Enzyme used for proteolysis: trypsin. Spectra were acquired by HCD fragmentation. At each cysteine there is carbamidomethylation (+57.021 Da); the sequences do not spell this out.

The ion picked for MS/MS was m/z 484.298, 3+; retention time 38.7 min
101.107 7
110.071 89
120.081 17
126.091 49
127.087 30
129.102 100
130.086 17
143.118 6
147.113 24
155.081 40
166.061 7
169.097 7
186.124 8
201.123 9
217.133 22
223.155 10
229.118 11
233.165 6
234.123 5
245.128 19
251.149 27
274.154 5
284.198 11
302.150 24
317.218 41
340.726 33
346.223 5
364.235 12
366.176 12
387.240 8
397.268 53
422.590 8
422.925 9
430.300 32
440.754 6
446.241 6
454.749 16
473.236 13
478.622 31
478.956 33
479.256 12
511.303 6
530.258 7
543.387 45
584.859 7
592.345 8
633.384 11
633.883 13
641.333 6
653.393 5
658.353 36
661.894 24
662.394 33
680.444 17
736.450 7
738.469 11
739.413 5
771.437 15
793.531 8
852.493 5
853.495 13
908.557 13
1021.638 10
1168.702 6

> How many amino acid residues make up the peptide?
The peptide has 12 residues.

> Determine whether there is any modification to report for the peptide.
Yes, the peptide has acetylation on K11.

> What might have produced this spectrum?
KGPFIDLHLLK(ac)K [0.90]

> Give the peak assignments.
147.113 y1+ | 317.218 y2+ | 430.300 y3+ | 543.387 y4+ | 680.444 y5+ | 340.726 y5++ | 793.531 y6+ | 397.268 y6++ | 908.557 y7+ | 1021.638 y8+ | 1168.702 y9+ | 584.859 y9++ | 633.384 y10++ | 422.590 y10+++ | 661.894 y11++ | 186.124 b2+ | 658.353 b6+ | 771.437 b7+ | 454.749 b8++ | 129.102 y1-H2O+ | 130.086 y1-NH3+ | 169.097 b2-NH3+ | 641.333 b6-NH3+ | 446.241 b8-NH3++ | 101.107 a1+ | 478.622 precursor-NH3+++ | 127.087 int GP-CO | 155.081 int GP | 201.123 int ID-CO | 217.133 int PF-CO | 223.155 int LH-CO | 229.118 int ID | 245.128 int PF | 251.149 int LH | 284.198 int LK(ac) | 302.150 int GPF | 364.235 int LHL | 366.176 int DLH | 473.236 int PFID | 110.071 Imm-H | 120.081 Imm-F | 126.091 Imm-K(ac)-NH3 | 143.118 Imm-K(ac) | 422.925 y10+++ M+1 | 478.956 precursor-NH3+++ M+1 | 633.883 y10++ M+1 | 662.394 y11++ M+1